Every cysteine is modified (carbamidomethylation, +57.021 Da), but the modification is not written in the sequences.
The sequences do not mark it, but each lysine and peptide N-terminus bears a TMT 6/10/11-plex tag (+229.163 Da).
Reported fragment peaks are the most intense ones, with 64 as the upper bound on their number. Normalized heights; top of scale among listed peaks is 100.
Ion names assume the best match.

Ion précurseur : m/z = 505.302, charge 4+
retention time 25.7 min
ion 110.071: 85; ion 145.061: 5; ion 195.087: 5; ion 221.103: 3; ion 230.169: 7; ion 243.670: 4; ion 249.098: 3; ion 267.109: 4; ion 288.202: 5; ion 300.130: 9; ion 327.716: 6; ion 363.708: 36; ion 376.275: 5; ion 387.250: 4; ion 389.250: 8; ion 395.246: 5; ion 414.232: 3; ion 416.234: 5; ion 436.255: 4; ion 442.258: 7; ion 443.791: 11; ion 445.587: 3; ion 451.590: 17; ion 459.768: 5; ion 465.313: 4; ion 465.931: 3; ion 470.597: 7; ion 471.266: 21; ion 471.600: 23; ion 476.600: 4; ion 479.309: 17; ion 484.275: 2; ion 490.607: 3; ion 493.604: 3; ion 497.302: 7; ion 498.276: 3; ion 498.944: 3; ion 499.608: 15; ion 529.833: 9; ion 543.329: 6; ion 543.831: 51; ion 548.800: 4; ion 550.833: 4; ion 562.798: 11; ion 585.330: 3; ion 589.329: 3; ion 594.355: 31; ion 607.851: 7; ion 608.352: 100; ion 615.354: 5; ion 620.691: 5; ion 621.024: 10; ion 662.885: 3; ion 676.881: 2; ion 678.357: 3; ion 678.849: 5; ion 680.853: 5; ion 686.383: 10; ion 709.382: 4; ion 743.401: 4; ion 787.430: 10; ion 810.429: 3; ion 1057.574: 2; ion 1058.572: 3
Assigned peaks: 376.275 y(1)+ | 550.833 y(7)++ | 615.354 y(8)++ | 395.246 b(3)++ | 459.768 b(4)++ | 230.169 cleaved tag
Peptide: SKDEPQRETLK (90%)
Modified residues: only the fixed ones; Cleavages seen: 3 of 10; From protein: CD9 antigen (Cd9, P40240); Species: Mus musculus; Order not shown by the fragments: S1-D3, P5-L10
Likely also present: RQPDTPAELRT, charge 3, m/z 504.95; its peaks: 389.250 y(3)+ | 589.329 y(5)+ | 686.383 y(6)+ | 787.430 y(7)+

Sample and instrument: The sample is from Mus musculus. Recorded for this sample: strain: C57BL/6N; sex: male and female mixed in TMT set. Digestion was done with trypsin. Instrument used: Orbitrap Exploris 240. Fragmentation used: HCD.